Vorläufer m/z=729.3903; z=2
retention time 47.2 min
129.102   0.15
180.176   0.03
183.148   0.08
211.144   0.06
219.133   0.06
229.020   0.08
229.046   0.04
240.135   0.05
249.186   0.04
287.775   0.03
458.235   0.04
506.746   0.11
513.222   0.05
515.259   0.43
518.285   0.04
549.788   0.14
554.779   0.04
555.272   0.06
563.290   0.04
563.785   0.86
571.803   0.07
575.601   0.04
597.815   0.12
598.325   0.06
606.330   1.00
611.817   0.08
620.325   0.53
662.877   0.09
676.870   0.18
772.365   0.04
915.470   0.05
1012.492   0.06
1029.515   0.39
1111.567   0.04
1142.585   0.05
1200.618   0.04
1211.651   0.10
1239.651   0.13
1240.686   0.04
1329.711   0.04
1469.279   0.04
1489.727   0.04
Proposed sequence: KELERVC[+57.0215]NPIIS
Confidence: 0.99
Mods: carbamidomethylation on C7; Molecular formula: C62H108N18O20S; Theoretical neutral mass: 1456.7708 Da; Mass error: -3.3 ppm; Matched intensity: 59%; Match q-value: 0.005; From protein: Heat shock-related 70 kDa protein 2 (HSPA2, P54652); Taxon: Homo sapiens; Order taken from the database: K1-E2, L3-C7
Peak identities: PI-CO internal = 183.148, PI internal = 211.144, y2 = 219.133, b2-H2O = 240.135, b7++ = 458.235, b8-NH3++ = 506.746, b8++ = 515.259, b9-H2O++ = 554.779, b9-NH3++ = 555.272, b9++ = 563.785, b10-NH3++ = 611.817, b10++ = 620.325, b11++ = 676.870, b7 = 915.470, b8-NH3 = 1012.492, b8 = 1029.515, y10 = 1200.618, a10 = 1211.651, b10 = 1239.651

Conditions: The material is from Homo sapiens. Recorded for this sample: material: frontal cortex; clinical group: Alzheimer's disease. Peptides were produced with Lys-N as the protease. The measurements used Orbitrap Eclipse as the mass spectrometer and HCD for fragmentation.